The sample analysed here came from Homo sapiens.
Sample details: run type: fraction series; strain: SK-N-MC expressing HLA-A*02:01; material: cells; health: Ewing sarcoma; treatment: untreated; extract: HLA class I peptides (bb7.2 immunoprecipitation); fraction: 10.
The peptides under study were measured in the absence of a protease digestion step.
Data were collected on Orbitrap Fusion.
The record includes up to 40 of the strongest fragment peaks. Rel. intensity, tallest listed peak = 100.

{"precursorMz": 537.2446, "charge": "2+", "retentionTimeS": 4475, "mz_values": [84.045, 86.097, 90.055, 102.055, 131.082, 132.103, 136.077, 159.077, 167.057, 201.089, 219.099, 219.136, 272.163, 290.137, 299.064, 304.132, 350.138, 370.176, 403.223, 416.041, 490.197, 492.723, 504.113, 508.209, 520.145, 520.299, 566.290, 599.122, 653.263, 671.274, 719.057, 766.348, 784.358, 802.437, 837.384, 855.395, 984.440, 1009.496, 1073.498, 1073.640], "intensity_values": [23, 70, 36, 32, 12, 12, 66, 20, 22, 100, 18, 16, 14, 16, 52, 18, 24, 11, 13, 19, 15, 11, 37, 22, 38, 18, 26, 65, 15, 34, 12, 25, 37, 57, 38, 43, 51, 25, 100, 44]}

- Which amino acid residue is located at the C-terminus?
  Alanine (A).

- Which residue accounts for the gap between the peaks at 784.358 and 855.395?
  Gap 71.037: alanine (A), residue mass 71.037.

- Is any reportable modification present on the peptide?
  Modifications to report: none.

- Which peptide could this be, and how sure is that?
  GTYADYLAEA - 0.99

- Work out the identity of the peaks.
  imm E-H2O = 84.05, imm L/I = 86.10, y(1) = 90.06, imm E = 102.06, a(2) = 131.08, imm Y = 136.08, b(2) = 159.08, y(2)-H2O = 201.09, y(2) = 219.10, y(3) = 290.14, b(3)-H2O = 304.13, int YAD = 350.14, y(4) = 403.22, b(5)-H2O = 490.20, b(5) = 508.21, y(5) = 566.29, b(6)-H2O = 653.26, b(6) = 671.27, b(7)-H2O = 766.35, b(7) = 784.36, b(8)-H2O = 837.38, b(8) = 855.40, b(9) = 984.44

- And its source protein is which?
  COP9 signalosome complex subunit 7a (COPS7A, Q9UBW8), residues 73 to 82.